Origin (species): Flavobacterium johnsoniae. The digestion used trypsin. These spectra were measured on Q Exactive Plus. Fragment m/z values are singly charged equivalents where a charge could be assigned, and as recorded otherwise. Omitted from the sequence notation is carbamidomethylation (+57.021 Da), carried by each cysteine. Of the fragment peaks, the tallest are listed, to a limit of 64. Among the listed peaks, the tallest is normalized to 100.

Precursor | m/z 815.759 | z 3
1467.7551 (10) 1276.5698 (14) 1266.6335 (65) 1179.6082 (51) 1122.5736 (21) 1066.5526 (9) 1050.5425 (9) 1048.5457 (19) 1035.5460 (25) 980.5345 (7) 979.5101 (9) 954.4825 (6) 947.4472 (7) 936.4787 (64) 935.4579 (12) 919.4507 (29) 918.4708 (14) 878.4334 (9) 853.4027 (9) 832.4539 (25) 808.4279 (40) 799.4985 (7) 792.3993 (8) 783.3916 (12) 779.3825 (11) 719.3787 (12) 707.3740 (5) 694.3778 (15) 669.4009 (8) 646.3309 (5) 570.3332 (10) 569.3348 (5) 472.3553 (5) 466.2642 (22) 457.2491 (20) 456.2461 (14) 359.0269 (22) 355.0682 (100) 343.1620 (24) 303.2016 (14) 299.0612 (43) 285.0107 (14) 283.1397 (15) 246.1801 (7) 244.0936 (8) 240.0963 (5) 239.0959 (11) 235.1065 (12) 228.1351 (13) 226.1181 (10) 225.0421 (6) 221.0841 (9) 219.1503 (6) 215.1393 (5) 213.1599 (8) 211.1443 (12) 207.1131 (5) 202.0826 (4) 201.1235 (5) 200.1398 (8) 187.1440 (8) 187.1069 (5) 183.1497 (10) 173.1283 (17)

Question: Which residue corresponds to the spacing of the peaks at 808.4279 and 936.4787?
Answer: Gap of 128.0508 observed, consistent with residue mass 128.0586 for glutamine (Q).

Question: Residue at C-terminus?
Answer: Lysine, written K.

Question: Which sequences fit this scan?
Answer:
#1 FKTDINLFSISGSVQNDLYGVK | 0.99

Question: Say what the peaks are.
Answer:
1266.6335: y(12)
936.4787: y(8)
1179.6082: y(11)
808.4279: y(7)
919.4507: y(8)-NH3
832.4539: b(7)
1035.5460: y(9)
343.1620: internal-DIN
466.2642: y(4)
1122.5736: y(10)
1048.5457: b(9)-H2O
173.1283: internal-SI-CO
694.3778: y(6)
303.2016: y(3)
918.4708: y(8)-H2O
456.2461: internal-DINL
228.1351: internal-IN
235.1065: internal-FS
719.3787: b(6)
979.5101: b(8)
1066.5526: b(9)
200.1398: internal-IN-CO
246.1801: y(2)
201.1235: internal-SI
187.1069: internal-SV
207.1131: internal-FS-CO

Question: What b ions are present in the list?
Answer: b6, b7, b8 and b9.

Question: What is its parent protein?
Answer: Thrombospondin type 3 repeat-containing protein (SAMN05444388_10561, A0A1M5NM96), residues 48 to 69.

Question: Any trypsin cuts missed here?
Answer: 1 skipped, after K2.